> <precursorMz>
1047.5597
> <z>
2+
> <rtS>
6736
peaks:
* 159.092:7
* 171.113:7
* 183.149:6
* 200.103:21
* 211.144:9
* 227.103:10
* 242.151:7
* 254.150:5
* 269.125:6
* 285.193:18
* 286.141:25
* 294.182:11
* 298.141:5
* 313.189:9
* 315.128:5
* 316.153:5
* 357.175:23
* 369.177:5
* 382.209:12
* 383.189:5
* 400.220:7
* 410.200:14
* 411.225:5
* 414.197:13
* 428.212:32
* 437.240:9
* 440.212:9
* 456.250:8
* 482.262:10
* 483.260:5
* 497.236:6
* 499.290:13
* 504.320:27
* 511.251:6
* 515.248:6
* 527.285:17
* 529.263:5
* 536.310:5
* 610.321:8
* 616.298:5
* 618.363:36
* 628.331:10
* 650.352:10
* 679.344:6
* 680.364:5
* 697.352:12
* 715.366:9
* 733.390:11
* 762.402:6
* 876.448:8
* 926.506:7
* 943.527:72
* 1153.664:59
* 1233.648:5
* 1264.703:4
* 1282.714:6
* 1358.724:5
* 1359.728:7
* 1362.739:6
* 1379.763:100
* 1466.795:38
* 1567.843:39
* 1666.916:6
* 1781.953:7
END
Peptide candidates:
  AAGLDVTSPEPLPLDNPLFK [very strong, 99%]
Modifications: none; Molecular formula: C96H152N22O30; Mass error: +0.2 ppm; Cleavages seen: 13 of 19; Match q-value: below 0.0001; Source protein: Glyoxylate reductase/hydroxypyruvate reductase (733128, Q1HPN4); Species: Bombyx mori; Measured neutral mass: 2093.105 Da; Order not fixed by the main ion series: A1-G3, P11-L12, P13-L14, P17-L18, F19-K20
Peaks accounted for: 1379.763 is y12, 943.527 is y8, 1153.664 is y10, 1567.843 is y14, 1466.795 is y13, 618.363 is y5, 428.212 is b5, 504.320 is y4, 286.141 is GLD internal, 357.175 is AGLD internal, 200.103 is b3, 285.193 is a4, 527.285 is b6, 410.200 is b5-H2O, 499.290 is a6, 697.352 is b8-H2O, 733.390 is y6, 294.182 is y2, 227.103 is PE internal, 650.352 is PLPLDN internal, 628.331 is b7, 440.212 is PLDN internal, 313.189 is b4, 715.366 is b8, 211.144 is PL internal, 437.240 is PEPL internal, 610.321 is b7-H2O, 171.113 is GL internal, 926.506 is y8-NH3, 1781.953 is y16, 400.220 is a5, 242.151 is AGL internal, 1282.714 is y11, 1362.739 is y12-NH3, 1666.916 is y15, 183.149 is PL-CO internal, 298.141 is DVT-H2O internal, 316.153 is DVT internal, 536.310 is PLPLD internal, 1264.703 is y11-H2O

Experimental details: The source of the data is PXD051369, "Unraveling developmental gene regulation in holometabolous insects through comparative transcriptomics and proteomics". Sample organism: Bombyx mori. Sample conditions: material: whole animal; time: pupa, day 3 post-pupation; stage: pupa. Enzyme: trypsin. Spectra were acquired by HCD fragmentation; the instrument was Orbitrap Exploris 480.